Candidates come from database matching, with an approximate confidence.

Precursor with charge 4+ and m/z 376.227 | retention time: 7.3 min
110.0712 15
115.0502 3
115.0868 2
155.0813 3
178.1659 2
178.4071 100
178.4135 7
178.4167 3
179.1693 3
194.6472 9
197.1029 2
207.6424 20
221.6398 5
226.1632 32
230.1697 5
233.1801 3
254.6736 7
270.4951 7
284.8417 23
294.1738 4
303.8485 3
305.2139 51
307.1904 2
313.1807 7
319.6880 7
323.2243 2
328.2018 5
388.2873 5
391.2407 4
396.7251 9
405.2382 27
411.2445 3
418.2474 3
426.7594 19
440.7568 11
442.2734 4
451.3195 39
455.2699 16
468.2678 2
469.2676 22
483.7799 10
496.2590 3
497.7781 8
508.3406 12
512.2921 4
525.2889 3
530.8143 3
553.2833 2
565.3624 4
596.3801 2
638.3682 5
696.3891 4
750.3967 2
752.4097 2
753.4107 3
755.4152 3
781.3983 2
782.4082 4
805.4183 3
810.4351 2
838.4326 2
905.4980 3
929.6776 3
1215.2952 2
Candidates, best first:
1) [+304.2071]-HGRPGAGGGK[+304.2071] | confident, 99%
Molecular formula: C52[13C]14H110N18[15N]4O17
Monoisotopic mass: 1500.8770 Da
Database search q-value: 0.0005
Source protein: WAS/WASL-interacting protein family member 3 (WIPF3, A6NGB9)
Annotated peaks: {"intact tag": 305.21, "y1": 451.32, "y1++": 226.16, "b5++": 405.24, "b7++": 469.27, "imm H": 110.07, "y2": 508.34, "b6++": 440.76, "b5-NH3++": 396.73, "b8++": 497.78, "b7+++": 313.18, "y2++": 254.67, "b5+++": 270.50, "b3-NH3++": 319.69, "b3++": 328.20, "b3-NH3": 638.37, "b1++": 221.64, "y3": 565.36, "b6+++": 294.17, "b1": 442.27, "y9++": 530.81}

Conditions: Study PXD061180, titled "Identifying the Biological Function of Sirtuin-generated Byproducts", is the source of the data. Source organism: Homo sapiens. Recorded for this sample: strain: HCT116; material: cell lysate; extract: soluble fraction after 48-58 °C heat gradient; multiplexed treatments: water control, O-acetyl-ADP-ribose, ADP-ribose, nicotinamide, NAD, AMP (1 mM each). Digested with trypsin. Instrument: Orbitrap Fusion Lumos; fragmentation: HCD.